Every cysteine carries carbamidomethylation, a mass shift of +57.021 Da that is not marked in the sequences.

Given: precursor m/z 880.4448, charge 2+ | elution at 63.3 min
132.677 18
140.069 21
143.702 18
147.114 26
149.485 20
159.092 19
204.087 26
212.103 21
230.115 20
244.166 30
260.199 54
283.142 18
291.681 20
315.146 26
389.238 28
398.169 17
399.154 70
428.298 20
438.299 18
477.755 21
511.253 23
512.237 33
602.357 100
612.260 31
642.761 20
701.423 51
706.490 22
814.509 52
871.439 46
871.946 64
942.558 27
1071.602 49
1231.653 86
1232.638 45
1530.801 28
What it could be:
1. QTADLCEQLVNVELK, probability 99%
Molecular formula: C74H126N20O27S; Monoisotopic mass: 1758.8822 Da; Explained intensity: 69%; Cleavages seen: 10 of 14; Protein: Phosphatidylglycerol/phosphatidylinositol transfer protein (pltp, O94183); Protein positions: 108-122; Precursor neutral mass: 1758.875 Da
Explained peaks: y1 147.11, b2-H2O 212.10, b2 230.12, y2 260.20, b3-H2O 283.14, y3 389.24, b4-H2O 398.17, b4-NH3 399.15, b5-H2O 511.25, b5-NH3 512.24, y5 602.36, y6 701.42, y7 814.51, prec-H2O++ 871.44, prec-NH3++ 871.95, y8 942.56, y9 1071.60, y10 1231.65, y13 1530.80

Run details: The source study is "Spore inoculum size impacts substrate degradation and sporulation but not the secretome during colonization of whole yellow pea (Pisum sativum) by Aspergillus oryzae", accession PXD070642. Species in the dataset: Lathyrus oleraceus and Aspergillus oryzae RIB40. Recorded for this sample: material: aqueous extract of colonized pea; time: 7 days; medium: whole yellow pea (solid-state fermentation). Cleaved with trypsin. Source instrument: Orbitrap Exploris 480.